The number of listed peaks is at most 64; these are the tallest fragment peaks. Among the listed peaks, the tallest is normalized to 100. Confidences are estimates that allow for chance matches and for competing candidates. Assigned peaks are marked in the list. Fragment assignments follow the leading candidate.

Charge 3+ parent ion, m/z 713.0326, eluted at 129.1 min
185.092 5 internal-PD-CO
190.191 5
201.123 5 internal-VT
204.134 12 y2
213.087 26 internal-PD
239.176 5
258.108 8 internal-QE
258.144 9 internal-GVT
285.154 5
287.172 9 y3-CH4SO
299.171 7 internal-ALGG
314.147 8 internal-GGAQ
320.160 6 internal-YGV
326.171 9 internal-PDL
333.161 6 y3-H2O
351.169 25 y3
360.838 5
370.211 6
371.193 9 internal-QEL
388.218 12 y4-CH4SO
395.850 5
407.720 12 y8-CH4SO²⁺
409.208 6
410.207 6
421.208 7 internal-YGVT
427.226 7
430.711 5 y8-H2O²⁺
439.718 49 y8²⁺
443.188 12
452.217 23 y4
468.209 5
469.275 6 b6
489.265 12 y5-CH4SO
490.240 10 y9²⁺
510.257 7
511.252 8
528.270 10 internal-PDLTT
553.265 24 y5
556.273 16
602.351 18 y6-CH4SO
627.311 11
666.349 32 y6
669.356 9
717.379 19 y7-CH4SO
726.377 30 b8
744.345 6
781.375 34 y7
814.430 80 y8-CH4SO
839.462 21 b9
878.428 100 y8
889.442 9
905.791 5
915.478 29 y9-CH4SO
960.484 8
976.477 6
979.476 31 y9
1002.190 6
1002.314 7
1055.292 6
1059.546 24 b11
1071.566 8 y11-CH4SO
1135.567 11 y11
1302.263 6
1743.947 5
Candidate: VALGGAQELYGVTPDLTTM[Oxidation]GK (almost certain)
Modifications: oxidation on M19 | Calculated monoisotopic mass: 2136.0773 Da | Intensity explained: 80% | Cleavages seen: 13 of 20 | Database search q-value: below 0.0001 | Source protein: Glutamate-1-semialdehyde 2,1-aminomutase (hemL, Q8KAQ7) | Location: 249-269 | Taxon: Chlorobaculum tepidum | Neutral mass: 2136.076 Da | Stretches of unproven order: V1-A6, Q7-E8, G20-K21

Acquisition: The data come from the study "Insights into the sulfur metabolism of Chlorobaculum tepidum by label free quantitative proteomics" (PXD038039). This one is from Chlorobaculum tepidum TLS. The sample: material: whole cell lysate; time: 20 hours post incubation. The protease used was trypsin. Fragmentation technique: HCD.